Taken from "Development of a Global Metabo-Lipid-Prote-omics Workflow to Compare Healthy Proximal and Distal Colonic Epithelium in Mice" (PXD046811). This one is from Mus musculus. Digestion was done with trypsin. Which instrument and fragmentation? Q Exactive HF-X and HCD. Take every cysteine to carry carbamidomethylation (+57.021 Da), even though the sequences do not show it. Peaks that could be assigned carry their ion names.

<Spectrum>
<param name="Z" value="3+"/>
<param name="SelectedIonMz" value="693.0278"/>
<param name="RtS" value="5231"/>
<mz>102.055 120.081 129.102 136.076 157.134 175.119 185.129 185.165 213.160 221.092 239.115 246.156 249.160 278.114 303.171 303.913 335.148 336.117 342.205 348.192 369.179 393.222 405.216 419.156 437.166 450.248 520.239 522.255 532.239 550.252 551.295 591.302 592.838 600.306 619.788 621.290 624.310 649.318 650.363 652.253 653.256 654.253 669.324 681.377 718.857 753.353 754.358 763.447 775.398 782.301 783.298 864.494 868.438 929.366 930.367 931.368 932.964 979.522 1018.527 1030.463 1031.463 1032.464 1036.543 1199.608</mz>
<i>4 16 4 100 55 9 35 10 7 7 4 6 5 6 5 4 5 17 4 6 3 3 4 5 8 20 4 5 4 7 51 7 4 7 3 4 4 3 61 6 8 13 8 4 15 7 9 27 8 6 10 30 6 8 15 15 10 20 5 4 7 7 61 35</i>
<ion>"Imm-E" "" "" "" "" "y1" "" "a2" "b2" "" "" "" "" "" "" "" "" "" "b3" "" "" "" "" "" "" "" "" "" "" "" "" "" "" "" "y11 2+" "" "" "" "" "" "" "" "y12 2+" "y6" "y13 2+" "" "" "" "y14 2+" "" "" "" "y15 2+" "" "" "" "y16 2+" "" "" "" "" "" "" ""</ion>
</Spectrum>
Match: LVEWIVVQCGPDVGRPD(-h2o)R
Certainty: doubtful
Close rivals: LVEWIVVQCGPD(-h2o)VGRPDR - doubtful
Measured neutral mass: 2076.062 Da